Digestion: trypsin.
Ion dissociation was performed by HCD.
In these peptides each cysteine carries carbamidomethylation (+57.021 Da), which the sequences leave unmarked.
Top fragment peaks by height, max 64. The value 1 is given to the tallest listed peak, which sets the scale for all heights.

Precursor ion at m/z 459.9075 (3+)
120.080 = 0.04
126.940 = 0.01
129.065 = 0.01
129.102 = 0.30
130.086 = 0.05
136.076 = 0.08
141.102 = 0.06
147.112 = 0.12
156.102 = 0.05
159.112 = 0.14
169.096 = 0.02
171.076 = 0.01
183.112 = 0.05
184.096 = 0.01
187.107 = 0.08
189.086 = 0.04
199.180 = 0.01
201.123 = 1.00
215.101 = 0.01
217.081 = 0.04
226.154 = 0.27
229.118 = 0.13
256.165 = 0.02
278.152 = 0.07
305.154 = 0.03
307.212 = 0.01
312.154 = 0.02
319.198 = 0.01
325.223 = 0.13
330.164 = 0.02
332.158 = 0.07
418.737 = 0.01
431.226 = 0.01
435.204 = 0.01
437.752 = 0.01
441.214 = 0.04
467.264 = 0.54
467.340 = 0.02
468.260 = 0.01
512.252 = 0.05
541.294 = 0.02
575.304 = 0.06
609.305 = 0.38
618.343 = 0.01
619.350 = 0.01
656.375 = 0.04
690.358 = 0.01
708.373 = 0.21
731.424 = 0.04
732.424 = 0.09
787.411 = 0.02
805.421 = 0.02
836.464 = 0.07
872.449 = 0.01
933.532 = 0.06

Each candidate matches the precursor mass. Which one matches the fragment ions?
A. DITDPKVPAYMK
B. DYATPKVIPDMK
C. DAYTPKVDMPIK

It is A, DITDPKVPAYMK. Totals of matched b and y ions: 13 for A, 2 for B and 1 for C.

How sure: firm
Peaks accounted for: y(1)-18 129.102 | y(1)-17 130.086 | immonium Y 136.076 | int(PA-28) 141.102 | y(1) 147.112 | int(PA) 169.096 | int(TD-28) 189.086 | a(2) 201.123 | int(TD) 217.081 | int(PK) 226.154 | b(2) 229.118 | y(2) 278.152 | y(5)(2+) 305.154 | b(3)-18 312.154 | int(PKV) 325.223 | b(3) 330.164 | int(PAY) 332.158 | y(7)(2+) 418.737 | int(VPAY) 431.226 | y(3) 441.214 | y(8)(2+) 467.264 | y(4) 512.252 | y(10)(2+) 575.304 | y(5) 609.305 | int(PKVPAY) 656.375 | y(6) 708.373 | y(7) 836.464